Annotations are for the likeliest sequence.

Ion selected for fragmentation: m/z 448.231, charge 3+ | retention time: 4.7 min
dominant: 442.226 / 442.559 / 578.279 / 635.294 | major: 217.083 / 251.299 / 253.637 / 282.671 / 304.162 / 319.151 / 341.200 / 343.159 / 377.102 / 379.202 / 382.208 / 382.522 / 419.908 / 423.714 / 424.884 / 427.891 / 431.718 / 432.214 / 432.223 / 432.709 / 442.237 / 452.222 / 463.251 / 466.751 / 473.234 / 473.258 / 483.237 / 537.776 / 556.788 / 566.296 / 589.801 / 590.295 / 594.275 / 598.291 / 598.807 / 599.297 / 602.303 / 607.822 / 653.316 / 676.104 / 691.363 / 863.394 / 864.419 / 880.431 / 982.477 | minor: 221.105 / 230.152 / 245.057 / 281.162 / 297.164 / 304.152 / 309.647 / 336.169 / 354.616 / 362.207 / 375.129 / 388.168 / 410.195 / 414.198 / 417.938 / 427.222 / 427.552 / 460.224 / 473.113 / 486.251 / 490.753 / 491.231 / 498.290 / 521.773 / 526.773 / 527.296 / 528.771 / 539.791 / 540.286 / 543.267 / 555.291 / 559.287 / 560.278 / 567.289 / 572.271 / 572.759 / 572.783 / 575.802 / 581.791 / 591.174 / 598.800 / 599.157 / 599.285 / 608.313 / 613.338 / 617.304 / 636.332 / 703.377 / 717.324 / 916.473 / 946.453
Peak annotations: 217.083 -> y2-NH3 | 362.207 -> y3 | 431.718 -> b7-H2O^2 | 432.223 -> b7-H2O^2 13C | 442.226 -> precursor-H2O^3 | 442.559 -> precursor-NH3^3 | 452.222 -> y8-H2O^2 | 463.251 -> y4 | 555.291 -> b9^2 | 578.279 -> y5 | 589.801 -> b10-H2O^2 | 590.295 -> b10-NH3^2 | 598.807 -> b10^2 | 599.297 -> y10-NH3^2 | 635.294 -> b5-NH3 | 691.363 -> y6 | 863.394 -> b7-NH3 | 880.431 -> b7
Top candidate: QHRETLDTKSQ
Confidence in the match: 99%
PTMs: none
Monoisotopic mass: 1341.6637 Da
Backbone bonds with an ion: 6 of 10
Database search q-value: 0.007

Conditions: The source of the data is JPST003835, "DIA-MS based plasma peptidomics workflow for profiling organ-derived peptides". Taxon: Mus musculus. Experimental condition: material: liver; extract: endogenous peptide extract. Digestion protocol: none (no protease). The peptides were measured on timsTOF HT.